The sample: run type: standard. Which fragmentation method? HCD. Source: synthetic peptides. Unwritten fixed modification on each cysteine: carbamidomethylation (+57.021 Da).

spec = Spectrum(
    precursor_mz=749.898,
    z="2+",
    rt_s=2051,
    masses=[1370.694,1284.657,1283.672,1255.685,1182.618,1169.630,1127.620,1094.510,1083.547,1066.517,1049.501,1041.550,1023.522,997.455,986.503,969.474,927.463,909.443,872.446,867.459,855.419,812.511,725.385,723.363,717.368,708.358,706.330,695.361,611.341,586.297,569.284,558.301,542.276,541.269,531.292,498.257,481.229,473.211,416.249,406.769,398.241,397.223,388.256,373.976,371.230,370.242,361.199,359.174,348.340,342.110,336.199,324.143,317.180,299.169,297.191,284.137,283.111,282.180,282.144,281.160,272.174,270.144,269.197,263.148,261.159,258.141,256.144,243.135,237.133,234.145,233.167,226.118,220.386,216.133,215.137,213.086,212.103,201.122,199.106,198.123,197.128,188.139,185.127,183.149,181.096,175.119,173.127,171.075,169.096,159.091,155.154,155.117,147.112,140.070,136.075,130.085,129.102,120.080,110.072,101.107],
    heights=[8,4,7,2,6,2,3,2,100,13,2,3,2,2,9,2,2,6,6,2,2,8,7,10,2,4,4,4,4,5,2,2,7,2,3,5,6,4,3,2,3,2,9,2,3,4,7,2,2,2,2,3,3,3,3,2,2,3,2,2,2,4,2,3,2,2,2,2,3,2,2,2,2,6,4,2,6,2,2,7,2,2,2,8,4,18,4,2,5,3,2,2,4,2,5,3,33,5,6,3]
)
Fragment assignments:
m/z 175.119: y1
m/z 361.199: y2
m/z 498.257: y3
m/z 611.341: y4
m/z 725.385: y5
m/z 872.446: y6
m/z 986.503: y7
m/z 1083.547: y8
m/z 542.276: y8 2+
m/z 1182.618: y9
m/z 1283.672: y10
m/z 1370.694: y11
m/z 216.133: b2
m/z 317.180: b3
m/z 416.249: b4
m/z 481.229: y3-NH3
m/z 708.358: y5-NH3
m/z 855.419: y6-NH3
m/z 969.474: y7-NH3
m/z 1066.517: y8-NH3
m/z 198.123: b2-H2O
m/z 199.106: b2-NH3
m/z 299.169: b3-H2O
m/z 398.241: b4-H2O
m/z 101.107: a1
m/z 188.139: a2
m/z 388.256: a4
m/z 173.127: TV-CO internal
m/z 197.128: VP internal
m/z 201.122: TV internal
m/z 212.103: PN internal
m/z 324.143: HW internal
m/z 359.174: PNF internal
m/z 473.211: PNFN internal
m/z 586.297: PNFNL internal
m/z 110.072: immonium H
m/z 120.080: immonium F
m/z 159.091: immonium W
Peptide candidates:
- KSTVPNFNLHWR, probability 99%
Cleavages seen: 11 of 11 | Residues the ladder does not order: none